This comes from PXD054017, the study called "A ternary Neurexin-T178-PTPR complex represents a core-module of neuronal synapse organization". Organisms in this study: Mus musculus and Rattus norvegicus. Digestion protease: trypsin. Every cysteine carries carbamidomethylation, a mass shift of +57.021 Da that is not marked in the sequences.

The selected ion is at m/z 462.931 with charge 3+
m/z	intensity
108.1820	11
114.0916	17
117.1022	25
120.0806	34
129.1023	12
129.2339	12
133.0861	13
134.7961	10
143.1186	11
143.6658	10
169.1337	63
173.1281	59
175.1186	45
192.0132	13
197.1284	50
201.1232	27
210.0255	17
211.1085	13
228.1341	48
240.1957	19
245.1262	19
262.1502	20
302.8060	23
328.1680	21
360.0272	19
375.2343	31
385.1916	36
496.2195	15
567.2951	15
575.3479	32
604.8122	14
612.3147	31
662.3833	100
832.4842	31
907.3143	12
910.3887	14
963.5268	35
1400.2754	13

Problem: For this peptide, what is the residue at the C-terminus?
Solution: R (arginine).

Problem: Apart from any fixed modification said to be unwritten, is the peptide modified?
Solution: None.

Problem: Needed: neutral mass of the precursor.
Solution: 1385.771 Da, which is the difference m/z − 1.00728 multiplied by 3.

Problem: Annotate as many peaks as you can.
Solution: 662.38 is y6 | 169.13 is internal PV-CO | 173.13 is internal IS-CO | 197.13 is internal PV | 228.13 is b2 | 175.12 is y1 | 385.19 is internal PVMG | 963.53 is y9 | 575.35 is y5 | 832.48 is y8 | 612.31 is b6 | 375.23 is y3 | 201.12 is internal IS | 328.17 is internal PVM | 262.15 is y2 | 245.13 is y2-NH3 | 211.11 is b2-NH3

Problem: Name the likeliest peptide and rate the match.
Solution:
1. VQPVMGISLSLSR: 0.99

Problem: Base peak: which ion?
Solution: m/z 662.3833 corresponds to y6, i.e. the last 6 residues (SLSLSR), charge 1+.